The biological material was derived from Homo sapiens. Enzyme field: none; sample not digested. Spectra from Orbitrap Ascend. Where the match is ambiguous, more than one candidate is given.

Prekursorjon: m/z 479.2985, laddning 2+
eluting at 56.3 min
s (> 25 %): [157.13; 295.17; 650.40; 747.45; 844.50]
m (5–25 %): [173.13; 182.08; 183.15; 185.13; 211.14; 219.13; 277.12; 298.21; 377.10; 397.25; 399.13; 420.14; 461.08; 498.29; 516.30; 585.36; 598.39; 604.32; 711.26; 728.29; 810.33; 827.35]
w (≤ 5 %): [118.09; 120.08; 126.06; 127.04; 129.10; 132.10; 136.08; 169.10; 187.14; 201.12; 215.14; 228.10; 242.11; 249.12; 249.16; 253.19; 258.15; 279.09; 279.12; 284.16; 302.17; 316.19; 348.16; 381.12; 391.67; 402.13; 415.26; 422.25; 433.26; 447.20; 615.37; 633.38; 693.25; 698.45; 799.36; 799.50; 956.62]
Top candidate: LPPRPPPAL (firm)
Chemical formula: C46H76N12O10; Calculated monoisotopic mass: 956.5807 Da; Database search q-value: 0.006; Protein's organism: Homo sapiens
Matched peaks:
- 132.10: y1
- 183.15: a2
- 185.13: y2-H2O
- 211.14: b2
- 397.25: y4
- 650.40: y6
- 747.45: y7
- 844.50: y8